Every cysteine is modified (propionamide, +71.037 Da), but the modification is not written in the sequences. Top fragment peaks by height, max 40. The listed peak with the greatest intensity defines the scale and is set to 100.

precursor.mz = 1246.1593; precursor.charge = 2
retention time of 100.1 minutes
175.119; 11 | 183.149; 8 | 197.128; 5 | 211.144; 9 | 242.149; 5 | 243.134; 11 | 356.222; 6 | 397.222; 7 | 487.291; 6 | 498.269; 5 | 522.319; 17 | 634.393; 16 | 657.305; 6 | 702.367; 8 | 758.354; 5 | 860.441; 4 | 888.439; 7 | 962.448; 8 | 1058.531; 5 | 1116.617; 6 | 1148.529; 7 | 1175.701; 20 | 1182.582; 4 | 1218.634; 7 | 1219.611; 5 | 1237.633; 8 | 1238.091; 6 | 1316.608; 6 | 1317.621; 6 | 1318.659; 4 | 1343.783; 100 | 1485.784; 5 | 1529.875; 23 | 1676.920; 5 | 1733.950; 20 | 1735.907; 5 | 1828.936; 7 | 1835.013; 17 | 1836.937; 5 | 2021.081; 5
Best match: MEPLWTGFWPAPSLSLGVPLHR
P(correct): 0.90
Chemical formula: C119H175N29O28S | Intensity explained: 73% | Cleavages seen: 9 of 21 | Protein: RUS family member 1 (RUSF1, Q96GQ5) | Location: 314-335 | Observed mass: 2490.304 Da
Peak identities:
175.119; 11 y1 | 183.149; 8 int. PL-CO | 197.128; 5 int. VP | 211.144; 9 int. PL | 242.149; 5 ? | 243.134; 11 ? | 356.222; 6 ? | 397.222; 7 int. PLW | 487.291; 6 ? | 498.269; 5 int. PLWT | 522.319; 17 y4 | 634.393; 16 ? | 657.305; 6 b5 | 702.367; 8 int. PLWTGF | 758.354; 5 b6 | 860.441; 4 ? | 888.439; 7 ? | 962.448; 8 b8 | 1058.531; 5 ? | 1116.617; 6 ? | 1148.529; 7 b9 | 1175.701; 20 y11 | 1182.582; 4 ? | 1218.634; 7 ? | 1219.611; 5 ? | 1237.633; 8 parent-NH3++ | 1238.091; 6 ? | 1316.608; 6 b11 | 1317.621; 6 b11 13C | 1318.659; 4 ? | 1343.783; 100 y13 | 1485.784; 5 ? | 1529.875; 23 y14 | 1676.920; 5 y15 | 1733.950; 20 y16 | 1735.907; 5 ? | 1828.936; 7 ? | 1835.013; 17 y17 | 1836.937; 5 ? | 2021.081; 5 y18

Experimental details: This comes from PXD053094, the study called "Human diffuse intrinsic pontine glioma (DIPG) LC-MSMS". The sample originates from Homo sapiens. Sample details: material: anti-Flag immunoprecipitate from whole-cell lysate; extract: Flag affinity pull-down, SDS-PAGE gel bands. Protease: trypsin. Measured on Q Exactive HF (HCD).